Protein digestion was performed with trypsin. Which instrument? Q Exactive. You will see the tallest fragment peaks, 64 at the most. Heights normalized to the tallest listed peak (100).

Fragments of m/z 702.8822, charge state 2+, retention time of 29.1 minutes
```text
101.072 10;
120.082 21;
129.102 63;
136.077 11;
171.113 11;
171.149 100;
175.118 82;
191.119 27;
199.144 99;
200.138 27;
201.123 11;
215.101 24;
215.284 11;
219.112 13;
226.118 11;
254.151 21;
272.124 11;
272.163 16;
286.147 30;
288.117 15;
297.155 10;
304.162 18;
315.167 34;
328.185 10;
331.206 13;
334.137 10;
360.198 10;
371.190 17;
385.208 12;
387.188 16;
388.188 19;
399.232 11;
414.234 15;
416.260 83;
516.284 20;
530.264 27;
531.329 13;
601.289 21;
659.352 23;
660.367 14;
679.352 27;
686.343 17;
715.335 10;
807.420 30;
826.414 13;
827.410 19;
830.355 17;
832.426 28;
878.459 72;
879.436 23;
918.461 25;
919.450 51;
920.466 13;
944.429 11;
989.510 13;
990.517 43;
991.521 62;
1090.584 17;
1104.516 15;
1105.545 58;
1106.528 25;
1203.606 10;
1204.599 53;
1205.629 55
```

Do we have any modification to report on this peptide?
No, nothing to report.

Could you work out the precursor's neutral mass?
Result 1403.750 Da; calc: (m/z − 1.00728) × 2.

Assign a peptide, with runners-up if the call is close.
AKDVLAQYAAQAR 0.99

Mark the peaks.
175.118	y1
516.284	y5
679.352	y6
807.420	y7
878.459	y8
991.521	y9
1090.584	y10
1205.629	y11
200.138	b2
315.167	b3
414.234	b4
297.155	b3-H2O
328.185	internal DVL
101.072	imm(Q)
136.077	imm(Y)

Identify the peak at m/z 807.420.
The annotation at m/z 807.420 is y7, which stands for the last 7 residues (QYAAQAR), charge 1+.